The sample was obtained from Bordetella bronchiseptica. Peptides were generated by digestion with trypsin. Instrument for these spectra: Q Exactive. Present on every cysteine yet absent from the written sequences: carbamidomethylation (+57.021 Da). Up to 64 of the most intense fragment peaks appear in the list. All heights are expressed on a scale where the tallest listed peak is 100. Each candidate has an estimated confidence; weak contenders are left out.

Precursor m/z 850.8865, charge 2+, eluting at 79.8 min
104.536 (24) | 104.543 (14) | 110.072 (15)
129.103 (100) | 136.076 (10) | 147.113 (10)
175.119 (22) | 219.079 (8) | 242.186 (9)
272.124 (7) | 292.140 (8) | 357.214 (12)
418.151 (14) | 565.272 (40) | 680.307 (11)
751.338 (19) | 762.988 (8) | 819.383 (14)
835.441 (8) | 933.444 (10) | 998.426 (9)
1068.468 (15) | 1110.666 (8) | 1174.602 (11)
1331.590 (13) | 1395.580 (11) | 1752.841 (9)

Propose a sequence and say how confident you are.
LKDM[Oxidation]EAM[Oxidation]VADGGFER, very strong

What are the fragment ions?
y1 (175.119), b2 (242.186), b3 (357.214), y5 (565.272), y6 (680.307), y7 (751.338), y9-CH4SO (933.444), y10 (1068.468), y13-CH4SO (1395.580)

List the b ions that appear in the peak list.
b2 and b3.

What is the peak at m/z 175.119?
The peak at m/z 175.119 belongs to y1, i.e. the last residue (R), charge 1+.

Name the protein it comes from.
Small ribosomal subunit protein uS2 (rpsB, Q7WJ94), residues 112 to 126.

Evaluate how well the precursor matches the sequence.
We calculate m/z 850.8846, so the error is +2.3 ppm.